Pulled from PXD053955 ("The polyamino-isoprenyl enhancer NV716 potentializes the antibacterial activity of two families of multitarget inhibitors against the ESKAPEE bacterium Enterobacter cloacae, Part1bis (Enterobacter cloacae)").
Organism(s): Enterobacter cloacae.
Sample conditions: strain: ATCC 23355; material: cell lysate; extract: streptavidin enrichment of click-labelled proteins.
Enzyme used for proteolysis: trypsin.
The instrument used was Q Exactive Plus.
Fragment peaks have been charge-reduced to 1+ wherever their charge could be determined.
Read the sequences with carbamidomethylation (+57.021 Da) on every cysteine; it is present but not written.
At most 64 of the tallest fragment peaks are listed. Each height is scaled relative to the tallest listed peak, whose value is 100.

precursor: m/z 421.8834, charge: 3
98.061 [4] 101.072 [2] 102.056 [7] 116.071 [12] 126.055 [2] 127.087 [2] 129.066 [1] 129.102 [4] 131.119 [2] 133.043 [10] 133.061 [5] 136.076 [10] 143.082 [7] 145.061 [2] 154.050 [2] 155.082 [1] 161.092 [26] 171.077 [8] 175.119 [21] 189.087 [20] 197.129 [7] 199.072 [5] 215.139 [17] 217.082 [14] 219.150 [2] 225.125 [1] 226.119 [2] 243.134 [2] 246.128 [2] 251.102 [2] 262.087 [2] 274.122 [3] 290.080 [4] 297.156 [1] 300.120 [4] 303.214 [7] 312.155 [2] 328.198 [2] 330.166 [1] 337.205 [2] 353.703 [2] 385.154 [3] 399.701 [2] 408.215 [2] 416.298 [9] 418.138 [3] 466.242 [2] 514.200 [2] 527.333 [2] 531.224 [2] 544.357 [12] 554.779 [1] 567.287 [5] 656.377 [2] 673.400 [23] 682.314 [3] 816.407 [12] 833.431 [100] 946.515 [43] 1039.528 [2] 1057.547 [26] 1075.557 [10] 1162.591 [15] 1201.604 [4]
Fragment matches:
mz,ion
175.12,y1
303.21,y2
416.30,y3
544.36,y4
673.40,y5
337.21,y5^2
833.43,y6
946.52,y7
1075.56,y8
1162.59,y9
189.09,b2
527.33,y4-17
656.38,y5-17
328.20,y5-18^2
816.41,y6-17
408.22,y6-18^2
1057.55,y8-18
171.08,b2-18
300.12,b3-18
161.09,a2
199.07,internal SE-18
215.14,internal EI-28
217.08,internal SE
225.13,internal EI-18
243.13,internal EI
246.13,internal IC-28
262.09,internal CE-28
274.12,internal IC
290.08,internal CE
312.16,internal SEI-18
330.17,internal SEI
418.14,internal CEQ
531.22,internal ICEQ
101.07,immonium Q
102.06,immonium E
133.04,immonium C(cam)
Sequence: TSEICEQLKR
Probability correct: 0.99
Modified residues: only the fixed ones; Formula: C51H90N16O19S; Mass error: -0.4 ppm; Backbone bonds with an ion: 9 of 9; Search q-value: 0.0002; Precursor neutral mass: 1262.628 Da; Residues the ladder does not order: none